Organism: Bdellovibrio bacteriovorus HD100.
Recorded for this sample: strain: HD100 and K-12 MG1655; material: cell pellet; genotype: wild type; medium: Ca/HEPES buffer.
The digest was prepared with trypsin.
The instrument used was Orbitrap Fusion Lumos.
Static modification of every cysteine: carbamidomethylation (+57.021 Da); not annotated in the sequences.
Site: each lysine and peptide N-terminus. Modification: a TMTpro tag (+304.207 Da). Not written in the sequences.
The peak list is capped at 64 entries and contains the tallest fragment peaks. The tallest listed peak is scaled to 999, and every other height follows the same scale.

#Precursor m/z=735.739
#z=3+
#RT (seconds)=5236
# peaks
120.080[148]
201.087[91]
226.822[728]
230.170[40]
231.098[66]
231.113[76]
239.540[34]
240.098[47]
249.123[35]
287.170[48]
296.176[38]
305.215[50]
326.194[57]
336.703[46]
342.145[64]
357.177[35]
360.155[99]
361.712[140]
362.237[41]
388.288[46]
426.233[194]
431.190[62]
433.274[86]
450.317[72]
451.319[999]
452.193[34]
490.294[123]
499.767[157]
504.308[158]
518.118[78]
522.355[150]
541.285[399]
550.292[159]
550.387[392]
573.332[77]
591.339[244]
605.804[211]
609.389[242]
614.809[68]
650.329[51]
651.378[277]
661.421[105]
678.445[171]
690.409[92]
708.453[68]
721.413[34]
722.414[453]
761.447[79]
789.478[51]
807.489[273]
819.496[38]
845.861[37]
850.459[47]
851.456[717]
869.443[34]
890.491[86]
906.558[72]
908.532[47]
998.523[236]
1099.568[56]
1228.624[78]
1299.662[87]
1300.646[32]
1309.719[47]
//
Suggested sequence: QAFAEFTEAVEQVK
Confidence: confident, 99%
Chemical formula: C88[13C]14H159N19[15N]4O30
Intensity explained: 52%
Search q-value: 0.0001
Order not fixed by the main ion series: none
Explained peaks: 120.08 is imm F; 201.09 is internal AE; 231.10 is internal TE; 231.11 is internal FT-H2O; 249.12 is internal FT; 305.22 is whole tag; 357.18 is internal VEQ; 433.27 is b1; 451.32 is y1; 504.31 is b2; 550.39 is y2; 651.38 is b3; 661.42 is y3-NH3; 678.45 is y3; 722.41 is b4; 789.48 is y4-H2O; 807.49 is y4; 851.46 is b5; 906.56 is y5; 998.52 is b6; 1099.57 is b7; 1228.62 is b8; 1299.66 is b9